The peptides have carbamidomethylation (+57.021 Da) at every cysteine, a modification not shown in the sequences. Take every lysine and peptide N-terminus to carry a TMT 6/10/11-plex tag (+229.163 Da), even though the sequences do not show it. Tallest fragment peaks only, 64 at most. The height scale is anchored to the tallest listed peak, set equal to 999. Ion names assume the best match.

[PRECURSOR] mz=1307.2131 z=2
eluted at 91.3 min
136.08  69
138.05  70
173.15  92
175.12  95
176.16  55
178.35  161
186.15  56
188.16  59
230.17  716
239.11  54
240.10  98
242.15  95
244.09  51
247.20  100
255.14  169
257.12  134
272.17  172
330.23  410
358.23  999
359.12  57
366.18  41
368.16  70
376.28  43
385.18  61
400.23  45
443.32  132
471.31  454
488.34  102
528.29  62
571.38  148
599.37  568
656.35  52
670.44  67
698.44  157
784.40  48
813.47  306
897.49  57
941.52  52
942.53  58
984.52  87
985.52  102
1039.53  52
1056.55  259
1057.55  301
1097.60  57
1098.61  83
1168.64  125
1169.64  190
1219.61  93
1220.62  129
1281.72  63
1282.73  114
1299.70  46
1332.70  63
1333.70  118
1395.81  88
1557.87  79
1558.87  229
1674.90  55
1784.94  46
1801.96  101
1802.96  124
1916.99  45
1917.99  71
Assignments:
ion	m/z
y1 +R	175.12
y2 +P	272.17
y3 +Q	400.23
y4 +Q	528.29
y5 +Q	656.35
y6 +Q	784.40
y7 +L	897.49
y8 +S	984.52
y9 +L	1097.60
y10 +A	1168.64
y11 +I	1281.72
y13 +YL	1557.87
b1 +Q	358.23
b2 +L	471.31
b3 +Q	599.37
b4 +V	698.44
b5 +D	813.47
b6 +Q	941.52
b7 +D	1056.55
b8 +Y	1219.61
b9 +L	1332.70
y2-NH3	255.14
b7-NH3	1039.53
a1	330.23
a2	443.32
a3	571.38
a4	670.44
internal LQ	242.15
internal DQ	244.09
internal QQ	257.12
internal DQD	359.12
internal QQQ	385.18
Imm-Y	136.08
whole tag	230.17
b6 isotope	942.53
y8 isotope	985.52
b7 isotope	1057.55
b8 isotope	1220.62
Proposed sequence: QLQVDQDYLIALSLQQQQPR, high, 99%
Modifications: only the fixed ones; Elemental formula: C112[13C]4H190N31[15N]O36; Monoisotopic mass: 2612.4125 Da; Intensity explained: 74%; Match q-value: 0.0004; Protein: Ubiquitin carboxyl-terminal hydrolase MINDY-1 (MINDY1, Q8N5J2); Termini: one end was not made by the enzyme; Order not fixed by the main ion series: none

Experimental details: Organisms in this study: Homo sapiens and Mus musculus. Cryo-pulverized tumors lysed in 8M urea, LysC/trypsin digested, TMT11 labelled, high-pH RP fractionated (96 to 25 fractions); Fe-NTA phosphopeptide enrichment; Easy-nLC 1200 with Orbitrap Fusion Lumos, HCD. Sample details: material: patient-derived xenograft tumor; clinical group: ER-positive breast cancer; fraction: 05. Digestion was done with trypsin. These are HCD spectra.